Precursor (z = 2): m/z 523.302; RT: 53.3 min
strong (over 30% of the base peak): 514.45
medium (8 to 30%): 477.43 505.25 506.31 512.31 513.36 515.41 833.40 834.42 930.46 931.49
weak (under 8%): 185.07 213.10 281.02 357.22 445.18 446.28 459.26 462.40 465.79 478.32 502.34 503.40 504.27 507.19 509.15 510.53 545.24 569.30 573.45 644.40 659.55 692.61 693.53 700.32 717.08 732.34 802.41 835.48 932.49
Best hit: VLTYPDLKP, 0.99
Mods: none; Theoretical neutral mass: 1044.5855 Da; Intensity explained: 60%; Cleavage: one end was not made by the enzyme
Interpreted peaks: 357.22 y3+, 569.30 y5+, 732.34 y6+, 833.40 y7+, 213.10 b2+, 477.43 b4+, 802.41 b7+, 930.46 b8+, 459.26 b4-H2O+, 185.07 a2+, 514.45 parent-H2O++, 478.32 b4+ M+1, 834.42 y7+ M+1, 931.49 b8+ M+1

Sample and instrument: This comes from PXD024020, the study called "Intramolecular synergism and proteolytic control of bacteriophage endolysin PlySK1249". The study covers Streptococcus agalactiae FSL S3-026 and Streptococcus dysgalactiae subsp. equisimilis SK1249. Proteins were proteolysed with trypsin. Fragments were measured at unit resolution, so match them within 0.5 m/z.